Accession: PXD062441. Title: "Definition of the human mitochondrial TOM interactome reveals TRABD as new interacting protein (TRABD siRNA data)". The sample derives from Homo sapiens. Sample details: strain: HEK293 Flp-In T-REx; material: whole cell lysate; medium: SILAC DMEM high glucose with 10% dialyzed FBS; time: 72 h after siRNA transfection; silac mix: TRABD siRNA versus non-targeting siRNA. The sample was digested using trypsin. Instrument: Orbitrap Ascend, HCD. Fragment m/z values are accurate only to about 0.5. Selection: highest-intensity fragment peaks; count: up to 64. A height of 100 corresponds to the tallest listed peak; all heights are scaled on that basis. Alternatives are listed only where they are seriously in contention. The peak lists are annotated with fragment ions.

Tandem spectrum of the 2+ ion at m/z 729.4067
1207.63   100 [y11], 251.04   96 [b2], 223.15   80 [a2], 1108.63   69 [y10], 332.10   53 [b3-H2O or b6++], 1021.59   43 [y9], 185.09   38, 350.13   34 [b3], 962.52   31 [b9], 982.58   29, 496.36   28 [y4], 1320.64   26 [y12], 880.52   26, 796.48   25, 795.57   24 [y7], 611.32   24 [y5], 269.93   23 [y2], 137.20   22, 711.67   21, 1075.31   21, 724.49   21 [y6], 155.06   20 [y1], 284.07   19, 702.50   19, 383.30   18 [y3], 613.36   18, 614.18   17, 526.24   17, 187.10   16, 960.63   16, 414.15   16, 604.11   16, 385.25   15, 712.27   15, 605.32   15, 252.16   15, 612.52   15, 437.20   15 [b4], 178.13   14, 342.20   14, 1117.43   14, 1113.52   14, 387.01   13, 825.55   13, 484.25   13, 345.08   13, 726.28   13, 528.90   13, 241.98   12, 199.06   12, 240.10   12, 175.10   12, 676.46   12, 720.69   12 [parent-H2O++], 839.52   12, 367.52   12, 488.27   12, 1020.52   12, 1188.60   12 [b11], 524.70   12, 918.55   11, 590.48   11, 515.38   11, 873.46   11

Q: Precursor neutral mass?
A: 1456.799 Da, found by subtracting 1.00728 from the m/z and multiplying the difference by 2.

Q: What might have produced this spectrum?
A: HLVSPEALDLLDK[Label:13C(6)15N(2)]
Certainty: secure
Other possibilities: none in contention